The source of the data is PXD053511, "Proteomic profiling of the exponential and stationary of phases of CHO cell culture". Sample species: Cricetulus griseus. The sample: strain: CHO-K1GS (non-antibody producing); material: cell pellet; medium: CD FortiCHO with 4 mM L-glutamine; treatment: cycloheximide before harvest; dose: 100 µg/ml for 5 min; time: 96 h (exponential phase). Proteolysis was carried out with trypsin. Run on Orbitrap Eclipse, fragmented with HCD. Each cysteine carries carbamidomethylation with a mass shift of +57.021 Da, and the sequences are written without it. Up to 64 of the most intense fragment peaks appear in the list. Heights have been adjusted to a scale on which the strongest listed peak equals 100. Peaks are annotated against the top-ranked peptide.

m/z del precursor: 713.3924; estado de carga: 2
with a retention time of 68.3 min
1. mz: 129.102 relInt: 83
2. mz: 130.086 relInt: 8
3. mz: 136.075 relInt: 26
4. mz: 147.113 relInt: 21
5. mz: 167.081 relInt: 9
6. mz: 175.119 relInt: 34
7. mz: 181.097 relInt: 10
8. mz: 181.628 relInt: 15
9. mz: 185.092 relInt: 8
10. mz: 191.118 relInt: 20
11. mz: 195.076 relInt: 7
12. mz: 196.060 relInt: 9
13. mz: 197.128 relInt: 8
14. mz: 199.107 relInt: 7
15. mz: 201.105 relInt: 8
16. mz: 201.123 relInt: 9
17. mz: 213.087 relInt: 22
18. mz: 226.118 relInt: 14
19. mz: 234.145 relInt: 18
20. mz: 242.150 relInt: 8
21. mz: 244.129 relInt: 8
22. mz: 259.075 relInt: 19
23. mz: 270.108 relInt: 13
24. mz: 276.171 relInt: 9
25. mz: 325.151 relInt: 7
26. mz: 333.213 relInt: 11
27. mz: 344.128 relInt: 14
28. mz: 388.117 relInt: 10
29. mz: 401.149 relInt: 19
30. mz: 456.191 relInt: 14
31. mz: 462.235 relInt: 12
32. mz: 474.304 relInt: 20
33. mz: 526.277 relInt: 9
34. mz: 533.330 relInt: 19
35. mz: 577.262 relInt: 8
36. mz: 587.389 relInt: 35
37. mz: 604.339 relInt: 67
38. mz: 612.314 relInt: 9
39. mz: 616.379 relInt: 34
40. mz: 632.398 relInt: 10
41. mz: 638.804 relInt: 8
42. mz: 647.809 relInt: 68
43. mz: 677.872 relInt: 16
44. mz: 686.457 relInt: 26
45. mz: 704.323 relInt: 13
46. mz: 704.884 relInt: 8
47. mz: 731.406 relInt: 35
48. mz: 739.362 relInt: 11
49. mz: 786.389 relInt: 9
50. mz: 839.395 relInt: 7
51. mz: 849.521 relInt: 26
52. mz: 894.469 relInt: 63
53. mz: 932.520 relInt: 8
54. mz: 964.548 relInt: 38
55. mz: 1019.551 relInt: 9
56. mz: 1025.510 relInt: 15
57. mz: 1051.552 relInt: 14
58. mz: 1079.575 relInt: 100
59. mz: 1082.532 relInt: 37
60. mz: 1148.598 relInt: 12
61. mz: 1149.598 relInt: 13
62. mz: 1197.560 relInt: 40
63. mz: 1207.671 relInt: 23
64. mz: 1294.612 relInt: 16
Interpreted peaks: 1079.58 = y9; 604.34 = y10²⁺; 964.55 = y8; 587.39 = y5; 175.12 = y1; 686.46 = y6; 849.52 = y7; 136.08 = imm(Y); 1207.67 = y10; 191.12 = a2; 474.30 = y4; 677.87 = y11²⁺; 462.24 = b4; 201.11 = b2-H2O; 577.26 = b5; 704.88 = prec-NH3²⁺; 839.40 = b7
Peptide call: AFKDDYVISLVR
Match confidence: 99%
Elemental formula: C66H104N16O19 | Bonds covered: 9 of 11 | Order taken from the database: S9-V11